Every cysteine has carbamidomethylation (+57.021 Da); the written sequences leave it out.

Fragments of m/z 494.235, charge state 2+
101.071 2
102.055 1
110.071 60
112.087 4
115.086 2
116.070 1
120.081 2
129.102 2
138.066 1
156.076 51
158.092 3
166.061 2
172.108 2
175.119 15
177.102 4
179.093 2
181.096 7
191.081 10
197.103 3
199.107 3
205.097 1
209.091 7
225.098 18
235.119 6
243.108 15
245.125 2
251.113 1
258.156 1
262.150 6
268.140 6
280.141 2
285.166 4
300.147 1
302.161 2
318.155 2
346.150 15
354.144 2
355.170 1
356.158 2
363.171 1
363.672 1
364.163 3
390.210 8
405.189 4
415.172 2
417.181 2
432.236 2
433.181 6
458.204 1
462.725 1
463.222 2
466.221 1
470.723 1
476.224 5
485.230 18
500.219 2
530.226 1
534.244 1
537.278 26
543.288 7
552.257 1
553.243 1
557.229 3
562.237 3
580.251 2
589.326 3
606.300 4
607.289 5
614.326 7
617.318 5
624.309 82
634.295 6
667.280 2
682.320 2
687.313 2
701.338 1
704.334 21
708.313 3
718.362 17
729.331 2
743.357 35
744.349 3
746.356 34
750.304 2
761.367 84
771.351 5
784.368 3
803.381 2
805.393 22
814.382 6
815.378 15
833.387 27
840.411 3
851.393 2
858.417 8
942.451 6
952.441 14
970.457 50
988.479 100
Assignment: EPHSFQSR
Chance of being right: 99%
PTMs: none
Explained intensity: 45%
Bonds covered: 7 of 7
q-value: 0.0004
Measured neutral mass: 986.455 Da
Identified fragments: y6 (761.367), y5 (624.309), immonium H (110.071), y6-H2O (743.357), y4 (537.278), internal HS (225.098), parent-H2O++ (485.230), b3-H2O (346.150), y1 (175.119), y7 (858.417), y3 (390.210), b2-H2O (209.091), internal PH (235.119), y2 (262.150), b4-H2O (433.181), y5-H2O (606.300), immonium R-NH3 (112.087), y7-H2O (840.411), a2 (199.107), internal HS-CO (197.103), y1-NH3 (158.092), b6-H2O (708.313), b3 (364.163), immonium F (120.081), b5-H2O (580.251), y2-NH3 (245.125), immonium Q (101.071), a1 (102.055)

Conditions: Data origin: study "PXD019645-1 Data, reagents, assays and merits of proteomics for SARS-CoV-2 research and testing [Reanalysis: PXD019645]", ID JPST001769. The peptides come from proteins digested with trypsin. Run on Orbitrap Fusion Lumos.